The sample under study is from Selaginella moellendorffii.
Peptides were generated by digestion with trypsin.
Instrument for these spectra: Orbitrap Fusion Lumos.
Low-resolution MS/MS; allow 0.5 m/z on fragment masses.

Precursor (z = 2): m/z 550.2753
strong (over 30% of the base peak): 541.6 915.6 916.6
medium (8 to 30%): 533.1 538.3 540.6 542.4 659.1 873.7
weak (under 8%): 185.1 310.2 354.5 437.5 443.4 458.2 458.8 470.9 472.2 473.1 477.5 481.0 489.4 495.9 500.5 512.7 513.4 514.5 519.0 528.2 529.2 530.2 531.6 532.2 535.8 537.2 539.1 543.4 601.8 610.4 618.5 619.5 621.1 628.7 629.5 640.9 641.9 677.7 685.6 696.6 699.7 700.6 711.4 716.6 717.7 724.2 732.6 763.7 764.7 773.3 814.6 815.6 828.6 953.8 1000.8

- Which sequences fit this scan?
  AITDANGFYK (98%)

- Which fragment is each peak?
  - 310.2: y2
- 541.6: parent-H2O^2
- 814.6: y7
- 915.6: y8
- 916.6: y8 iso1
- 953.8: b9

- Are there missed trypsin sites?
  No missed sites.

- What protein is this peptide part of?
  Carbohydrate-binding-like fold protein (SELMODRAFT_173602, D8RRP8), residues 354 to 363 (shared; other genes: 1).

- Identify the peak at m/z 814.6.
  The peak at m/z 814.6 comes from y7, that is, the last 7 residues (DANGFYK), charge 1+.

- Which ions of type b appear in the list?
  b9.